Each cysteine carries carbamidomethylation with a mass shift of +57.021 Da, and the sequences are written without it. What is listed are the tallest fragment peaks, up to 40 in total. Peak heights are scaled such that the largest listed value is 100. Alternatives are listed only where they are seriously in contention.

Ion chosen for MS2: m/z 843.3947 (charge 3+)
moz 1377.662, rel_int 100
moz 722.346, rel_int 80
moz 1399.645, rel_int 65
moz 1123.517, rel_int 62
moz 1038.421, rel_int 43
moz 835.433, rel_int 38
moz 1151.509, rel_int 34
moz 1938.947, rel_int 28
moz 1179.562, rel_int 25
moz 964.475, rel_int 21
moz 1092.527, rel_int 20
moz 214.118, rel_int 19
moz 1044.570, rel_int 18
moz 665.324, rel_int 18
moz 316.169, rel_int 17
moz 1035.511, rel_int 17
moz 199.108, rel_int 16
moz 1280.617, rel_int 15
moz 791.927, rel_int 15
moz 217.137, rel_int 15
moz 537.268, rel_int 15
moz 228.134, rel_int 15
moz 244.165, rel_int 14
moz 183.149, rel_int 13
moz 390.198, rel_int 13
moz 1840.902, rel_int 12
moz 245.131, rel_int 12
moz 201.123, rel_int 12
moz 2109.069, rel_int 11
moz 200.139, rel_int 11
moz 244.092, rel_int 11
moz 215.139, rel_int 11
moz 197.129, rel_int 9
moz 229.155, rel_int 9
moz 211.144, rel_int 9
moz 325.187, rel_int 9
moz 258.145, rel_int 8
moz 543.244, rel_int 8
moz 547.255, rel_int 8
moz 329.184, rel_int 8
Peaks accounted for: none
Possible sequences: unassigned

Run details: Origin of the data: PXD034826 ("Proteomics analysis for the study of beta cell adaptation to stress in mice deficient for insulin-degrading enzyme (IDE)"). The sample originates from Mus musculus. Sample conditions: strain: NOD; material: pancreatic islets. Digested with trypsin. MS instrument: timsTOF. Note that fragments of known charge are reported as if singly charged.